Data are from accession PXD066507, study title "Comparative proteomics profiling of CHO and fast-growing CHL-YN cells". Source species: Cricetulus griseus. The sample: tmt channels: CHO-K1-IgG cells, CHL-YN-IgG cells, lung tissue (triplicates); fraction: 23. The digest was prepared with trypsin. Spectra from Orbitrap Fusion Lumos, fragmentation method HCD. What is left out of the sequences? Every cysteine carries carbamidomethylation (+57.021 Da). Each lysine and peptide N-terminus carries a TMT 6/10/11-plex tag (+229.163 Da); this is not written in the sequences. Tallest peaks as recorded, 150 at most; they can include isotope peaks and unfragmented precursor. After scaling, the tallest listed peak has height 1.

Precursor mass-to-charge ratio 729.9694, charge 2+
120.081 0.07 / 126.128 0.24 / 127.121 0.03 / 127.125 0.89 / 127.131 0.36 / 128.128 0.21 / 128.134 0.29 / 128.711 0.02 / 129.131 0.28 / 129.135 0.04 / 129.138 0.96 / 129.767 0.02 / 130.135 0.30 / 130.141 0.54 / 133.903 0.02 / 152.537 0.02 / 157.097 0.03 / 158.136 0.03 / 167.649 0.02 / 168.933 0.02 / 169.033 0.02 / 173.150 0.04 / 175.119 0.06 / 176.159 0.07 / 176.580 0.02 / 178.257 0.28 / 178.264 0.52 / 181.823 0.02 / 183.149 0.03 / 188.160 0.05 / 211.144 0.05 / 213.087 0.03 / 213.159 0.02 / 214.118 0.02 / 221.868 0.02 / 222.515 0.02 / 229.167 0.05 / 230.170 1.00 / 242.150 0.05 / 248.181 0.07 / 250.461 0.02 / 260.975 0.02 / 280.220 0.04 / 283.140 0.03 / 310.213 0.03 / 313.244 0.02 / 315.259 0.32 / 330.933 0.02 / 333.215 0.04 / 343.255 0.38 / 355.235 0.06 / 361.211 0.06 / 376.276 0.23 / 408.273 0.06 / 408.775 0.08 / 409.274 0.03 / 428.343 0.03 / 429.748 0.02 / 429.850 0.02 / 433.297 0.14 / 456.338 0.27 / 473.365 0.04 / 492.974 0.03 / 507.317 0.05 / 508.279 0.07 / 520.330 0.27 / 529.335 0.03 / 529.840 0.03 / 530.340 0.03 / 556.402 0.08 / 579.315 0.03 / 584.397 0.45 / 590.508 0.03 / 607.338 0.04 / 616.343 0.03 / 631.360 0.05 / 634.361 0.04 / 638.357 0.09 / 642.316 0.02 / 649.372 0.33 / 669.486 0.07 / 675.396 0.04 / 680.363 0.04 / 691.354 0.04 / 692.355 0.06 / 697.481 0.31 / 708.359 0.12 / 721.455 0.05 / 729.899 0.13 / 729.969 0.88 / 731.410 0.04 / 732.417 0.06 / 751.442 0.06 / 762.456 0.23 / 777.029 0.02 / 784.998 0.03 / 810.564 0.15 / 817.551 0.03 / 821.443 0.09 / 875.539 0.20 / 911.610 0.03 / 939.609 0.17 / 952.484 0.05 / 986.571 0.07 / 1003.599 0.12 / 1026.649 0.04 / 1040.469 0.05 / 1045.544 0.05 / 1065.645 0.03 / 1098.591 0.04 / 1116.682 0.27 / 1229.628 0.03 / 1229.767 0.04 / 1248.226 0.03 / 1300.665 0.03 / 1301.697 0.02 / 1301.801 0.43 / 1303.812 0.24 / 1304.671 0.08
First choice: ILQLIESGK
Estimated confidence: very high
Modified residues: only the fixed ones
Chemical formula: C61[13C]8H121N13[15N]2O18
Monoisotopic mass: 1457.9223 Da
Order taken from the database: none
What each peak is:
126.128: tag reporter
127.121: tag reporter
127.125: tag reporter
127.131: tag reporter
128.128: tag reporter
128.134: tag reporter
129.131: tag reporter
129.135: tag reporter
129.138: tag reporter
130.135: tag reporter
130.141: tag reporter
230.170: tag ion
242.150: internal LQ
315.259: a1
343.255: b1
355.235: internal LQL
376.276: y1
428.343: a2
433.297: y2
456.338: b2
520.330: y3
556.402: a3
584.397: b3
631.360: y4-H2O
649.372: y4
669.486: a4
697.481: b4
721.455: precursor-NH3++
729.969: precursor++
762.456: y5
810.564: b5
875.539: y6
911.610: a6
939.609: b6
986.571: y7-NH3
1003.599: y7
1026.649: b7
1065.645: b8-H2O
1116.682: y8
Likely also present: MFAEIMMK (2+), giving y2 507.317, b2 508.279, b3 579.315, y3 638.357, b4 708.359, y4 751.442, b5 821.443, b6 952.484, y7 1098.591